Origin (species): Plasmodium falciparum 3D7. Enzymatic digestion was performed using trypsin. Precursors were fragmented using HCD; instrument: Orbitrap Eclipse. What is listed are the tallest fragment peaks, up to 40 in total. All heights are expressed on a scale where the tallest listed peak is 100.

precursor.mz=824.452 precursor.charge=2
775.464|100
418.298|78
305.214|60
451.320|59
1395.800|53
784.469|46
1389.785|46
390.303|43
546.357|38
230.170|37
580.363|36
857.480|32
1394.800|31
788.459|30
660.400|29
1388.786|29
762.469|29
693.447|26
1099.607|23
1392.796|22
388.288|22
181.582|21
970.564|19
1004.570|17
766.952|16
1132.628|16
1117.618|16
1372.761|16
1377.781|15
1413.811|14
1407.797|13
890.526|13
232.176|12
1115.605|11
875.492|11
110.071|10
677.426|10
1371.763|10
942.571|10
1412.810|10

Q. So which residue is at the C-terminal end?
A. Lysine, symbol K.

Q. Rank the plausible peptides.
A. [+304.2071]-LQNQS[+79.9663]IEK[+304.2071], secure

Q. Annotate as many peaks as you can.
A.
precursor-H3PO4²⁺	775.464
b_1	418.298
whole tag	305.214
y_1	451.320
a_1	390.303
b_2	546.357
y_2	580.363
b_5-H3PO4	857.480
b_4	788.459
b_3	660.400
y_4-H3PO4	762.469
y_3	693.447
b_7-H3PO4	1099.607
b_6-H3PO4	970.564
y_6-H3PO4	1004.570
y_7-H3PO4	1132.628
y_5-H3PO4	890.526

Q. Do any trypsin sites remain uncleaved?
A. No, none.

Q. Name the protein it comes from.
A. Exonuclease 1 (PF3D7_0725000, Q8IBK1), residues 1289 to 1296.